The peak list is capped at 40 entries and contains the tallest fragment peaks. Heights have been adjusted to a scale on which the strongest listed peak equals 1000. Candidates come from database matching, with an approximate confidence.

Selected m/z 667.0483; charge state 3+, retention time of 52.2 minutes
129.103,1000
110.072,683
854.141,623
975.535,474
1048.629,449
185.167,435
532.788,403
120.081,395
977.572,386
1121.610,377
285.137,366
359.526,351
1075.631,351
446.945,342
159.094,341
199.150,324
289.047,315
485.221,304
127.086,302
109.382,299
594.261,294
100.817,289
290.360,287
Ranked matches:
  HFAEKPGALAELTVLAGFK (0.60)
Peak labels:
H immonium: 110.072
F immonium: 120.081
y1-H2O+: 129.103
b2+: 285.137
b4+: 485.221
y9+: 977.572

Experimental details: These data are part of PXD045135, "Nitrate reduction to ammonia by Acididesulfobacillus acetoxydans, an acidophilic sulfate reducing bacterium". The sample was taken from Acididesulfobacillus acetoxydans. Experimental condition: strain: DSM 29876; material: cells; medium: anoxic basal medium with glycerol and yeast extract; time: mid-exponential phase; treatment: nitrate as electron acceptor (20 mM nitrate). Peptides were produced with trypsin as the protease. Run on Orbitrap Exploris 480, fragmented with HCD.